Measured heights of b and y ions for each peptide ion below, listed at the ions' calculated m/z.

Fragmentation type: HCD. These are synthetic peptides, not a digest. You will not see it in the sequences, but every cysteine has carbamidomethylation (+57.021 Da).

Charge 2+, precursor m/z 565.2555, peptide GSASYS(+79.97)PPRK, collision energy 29
145.061|90 b2, 147.113|80 y1, 216.098|60 b3, 303.130|100 b4, 400.267|50 y3, 457.710|160 y7++, 493.229|200 y8++, 497.319|999 y4, 536.745|50 y9++, 664.318|150 y5,
827.381|90 y6, 914.413|250 y7, 985.450|60 y8

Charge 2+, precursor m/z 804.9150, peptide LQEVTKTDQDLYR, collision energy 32
175.119|260 y1, 242.150|999 b2, 338.182|90 y2, 371.193|849 b3, 451.266|460 y3, 470.261|110 b4, 519.764|80 y8++, 566.293|80 y4, 570.288|100 y9++, 571.309|50 b5,
619.822|80 y10++, 684.344|200 y11++, 694.352|519 y5, 748.373|110 y12++, 800.451|40 b7, 809.379|250 y6, 910.427|899 y7, 915.478|60 b8, 1038.521|519 y8, 1139.569|989 y9,
1238.638|350 y10, 1367.680|460 y11

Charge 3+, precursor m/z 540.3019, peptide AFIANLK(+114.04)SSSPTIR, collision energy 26
175.119|70 y1, 219.113|579 b2, 243.655|110 y4++, 287.171|70 y5++, 332.197|190 b3, 403.234|60 b4, 486.303|500 y4, 495.272|180 y8++, 517.277|50 b5, 551.814|220 y9++,
573.336|260 y5, 608.836|250 y10++, 630.361|90 b6, 644.354|729 y11++, 660.367|300 y6, 700.896|999 y12++, 747.400|849 y7, 774.431|70 y13++, 989.537|180 y8, 1102.621|40 y9

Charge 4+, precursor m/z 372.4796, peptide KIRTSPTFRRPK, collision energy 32
147.113|30 y1, 244.166|40 y2, 301.184|10 y7+++, 352.222|10 y5++, 400.267|30 y3, 402.746|30 y6++, 415.911|80 y10+++, 447.602|90 b11+++, 451.272|140 y7++, 453.605|999 y11+++,
494.788|60 y8++, 545.312|120 y9++

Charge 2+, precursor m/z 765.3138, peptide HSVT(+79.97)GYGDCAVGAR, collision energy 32
175.119|170 y1, 225.098|999 b2, 303.178|180 y3, 324.167|260 b3, 402.246|90 y4, 633.314|569 y6, 748.341|170 y7, 805.362|629 y8, 968.425|310 y9, 1025.447|949 y10,
1392.561|100 y13

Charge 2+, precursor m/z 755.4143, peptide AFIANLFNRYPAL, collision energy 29
132.102|40 y1, 203.139|60 y2, 219.113|919 b2, 300.192|969 y3, 332.197|639 b3, 403.234|160 b4, 463.255|150 y4, 517.277|130 b5, 524.290|140 b9++, 554.301|20 y9++,
605.822|10 b10++, 619.356|210 y5, 630.361|180 b6, 646.362|30 y11++, 654.348|20 b11++, 733.399|410 y6, 777.429|20 b7, 880.468|999 y7, 891.472|20 b8, 993.552|350 y8,
1047.573|310 b9, 1107.595|599 y9, 1178.632|639 y10, 1210.637|509 b10, 1291.716|120 y11, 1378.727|20 b12

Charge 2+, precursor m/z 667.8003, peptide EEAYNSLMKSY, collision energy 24
182.081|529 y1, 259.092|589 b2, 269.113|979 y2, 330.130|370 b3, 397.208|989 y3, 421.707|20 y7++, 493.193|110 b4, 503.239|140 y8++, 528.249|709 y4, 533.747|20 b9++,
538.758|140 y9++, 577.263|180 b10++, 603.279|40 y10++, 607.236|70 b5, 641.333|370 y5, 694.268|60 b6, 728.365|729 y6, 807.352|120 b7, 842.408|999 y7, 938.392|150 b8,
1005.471|519 y8, 1066.487|110 b9, 1076.508|699 y9, 1153.519|150 b10, 1205.551|20 y10

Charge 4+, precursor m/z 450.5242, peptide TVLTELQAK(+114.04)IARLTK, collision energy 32
147.113|150 y1, 201.123|549 b2, 248.160|130 y2, 294.695|30 y5++, 351.237|40 y6++, 361.245|60 y3, 415.255|50 b4, 419.266|10 y10+++, 472.306|200 y7++, 495.963|40 y12+++,
507.825|639 y8++, 517.346|140 y4, 544.298|70 b5, 571.854|390 y9++, 588.383|310 y5, 628.396|599 y10++, 657.382|20 b6, 692.917|779 y11++, 701.467|380 y6, 743.441|999 y12++,
785.440|20 b7, 799.983|30 y13++, 943.605|170 y7, 1014.642|240 y8, 1142.700|70 y9, 1255.784|20 y10

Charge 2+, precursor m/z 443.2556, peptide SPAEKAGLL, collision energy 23
132.102|140 y1, 185.092|240 b2, 245.186|20 y2, 256.129|80 b3, 351.213|50 y7++, 377.708|70 b8++, 385.172|50 b4, 399.740|999 y8++, 501.340|90 y5, 513.267|10 b5,
584.304|20 b6, 630.382|180 y6, 641.325|30 b7, 701.419|589 y7, 754.409|180 b8, 798.472|30 y8

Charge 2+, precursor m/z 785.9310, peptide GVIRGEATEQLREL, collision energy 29
655.862|500 b12++, 720.384|500 b13++, 913.474|500 b9, 1145.580|999 y10

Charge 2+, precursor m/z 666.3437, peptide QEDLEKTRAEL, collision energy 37
132.102|70 y1, 258.108|130 b2, 373.135|130 b3, 423.738|70 y7++, 480.280|90 y8++, 488.283|170 y4, 536.275|50 b9++, 589.330|569 y5, 600.796|240 b10++, 602.314|70 y10++,
717.425|889 y6, 846.468|999 y7, 959.552|380 y8, 1074.579|549 y9, 1203.622|120 y10

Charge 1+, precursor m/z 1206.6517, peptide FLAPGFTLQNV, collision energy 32
232.129|40 y2, 261.160|120 b2, 332.197|60 b3, 360.188|130 y3, 473.272|50 y4, 486.271|50 b5, 574.320|40 y5, 633.340|90 b6, 721.388|30 y6, 734.387|120 b7,
847.471|70 b8, 875.462|999 y8, 946.499|170 y9, 975.530|30 b9, 1089.573|30 b10